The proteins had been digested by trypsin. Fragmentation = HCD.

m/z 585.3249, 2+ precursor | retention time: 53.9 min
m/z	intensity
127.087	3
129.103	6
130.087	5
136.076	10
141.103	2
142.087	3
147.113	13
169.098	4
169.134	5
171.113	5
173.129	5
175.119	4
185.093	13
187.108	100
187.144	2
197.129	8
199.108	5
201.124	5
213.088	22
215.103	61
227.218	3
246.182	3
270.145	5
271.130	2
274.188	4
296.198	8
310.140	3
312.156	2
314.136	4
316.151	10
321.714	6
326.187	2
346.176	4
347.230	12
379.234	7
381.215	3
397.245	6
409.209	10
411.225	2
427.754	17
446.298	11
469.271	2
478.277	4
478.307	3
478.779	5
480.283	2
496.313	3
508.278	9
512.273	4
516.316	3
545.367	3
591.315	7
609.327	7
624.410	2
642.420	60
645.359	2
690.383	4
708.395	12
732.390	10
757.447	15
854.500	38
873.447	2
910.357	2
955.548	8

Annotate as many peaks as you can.
129.103 = y1-H2O, 130.087 = y1-NH3, 147.113 = y1, 169.134 = internal-PV-CO, 171.113 = internal-TP-CO, 173.129 = internal-VT-CO, 185.093 = internal-PD-CO, 187.108 = a2, 197.129 = internal-PV, 199.108 = internal-TP, 201.124 = internal-VT, 213.088 = internal-PD, 215.103 = b2, 246.182 = y2, 296.198 = internal-PVV, 310.140 = internal-PDP, 312.156 = internal-DPV, 314.136 = internal-TPD, 316.151 = b3, 321.714 = y6²⁺, 347.230 = y3, 397.245 = internal-PVVT, 409.209 = internal-PDPV, 411.225 = internal-DPVV, 427.754 = y8²⁺, 446.298 = y4, 469.271 = y9-H2O²⁺, 478.277 = y9²⁺, 496.313 = internal-PVVTV, 508.278 = internal-PDPVV, 545.367 = y5, 609.327 = internal-PDPVVT, 624.410 = y6-H2O, 642.420 = y6, 757.447 = y7, 854.500 = y8, 955.548 = y9

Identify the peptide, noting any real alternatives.
DVTPDPVVTVK, secure, 99%

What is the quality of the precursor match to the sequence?
Calculated m/z 585.3243 implies an error of +1.1 ppm.

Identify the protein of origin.
Vitellogenin 3, phosvitinless isoform X1 (vtg3, A0AC58GPD5), residues 1077 to 1087.

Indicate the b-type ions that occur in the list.
b2 and b3.